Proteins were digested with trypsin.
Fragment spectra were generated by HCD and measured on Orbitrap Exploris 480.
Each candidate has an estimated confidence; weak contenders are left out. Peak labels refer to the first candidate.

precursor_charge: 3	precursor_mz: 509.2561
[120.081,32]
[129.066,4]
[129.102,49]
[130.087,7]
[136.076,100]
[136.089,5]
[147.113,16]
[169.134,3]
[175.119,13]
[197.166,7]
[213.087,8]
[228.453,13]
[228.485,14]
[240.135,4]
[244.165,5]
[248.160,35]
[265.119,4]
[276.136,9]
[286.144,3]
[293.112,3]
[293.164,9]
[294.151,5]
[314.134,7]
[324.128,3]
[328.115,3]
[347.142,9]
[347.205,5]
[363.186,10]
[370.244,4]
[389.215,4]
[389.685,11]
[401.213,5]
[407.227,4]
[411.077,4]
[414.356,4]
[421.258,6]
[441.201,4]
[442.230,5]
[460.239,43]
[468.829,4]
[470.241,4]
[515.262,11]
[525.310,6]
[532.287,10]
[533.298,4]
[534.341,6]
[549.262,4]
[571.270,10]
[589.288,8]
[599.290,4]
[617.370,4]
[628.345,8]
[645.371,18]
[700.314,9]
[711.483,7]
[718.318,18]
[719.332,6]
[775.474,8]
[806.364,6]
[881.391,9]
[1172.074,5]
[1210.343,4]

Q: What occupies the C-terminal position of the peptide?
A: Lysine (K)

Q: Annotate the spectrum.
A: y1 +K = 147.11; y2 +T = 248.16; y3 +D = 363.19; y4 +P = 460.24; y5 +E = 589.29; y6 +E = 718.32; y7 +Y = 881.39; y7(2+) = 441.20; b4 = 532.29; b5 +L = 645.37; y1-H2O = 129.10; y1-NH3 = 130.09; y4-H2O = 442.23; y5-H2O = 571.27; y5-H2O(2+) = 286.14; y6-H2O = 700.31; b2-NH3 = 240.14; b2-H2O(2+) = 120.08; b4-NH3 = 515.26; b5-NH3 = 628.35; internal PD = 213.09; internal YE-CO = 265.12; internal QF = 276.14; internal YE = 293.11; internal PDT = 314.13; internal FQL = 389.22; Y immonium = 136.08

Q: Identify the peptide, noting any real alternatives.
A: {"KQFQLYEEPDTK": "99%"}

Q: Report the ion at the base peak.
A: At m/z 136.076: Y immonium, corresponding to the immonium ion of tyrosine.

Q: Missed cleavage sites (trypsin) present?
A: 1 (after K1).

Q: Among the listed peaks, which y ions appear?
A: y1, y2, y3, y4, y5, y6 and y7.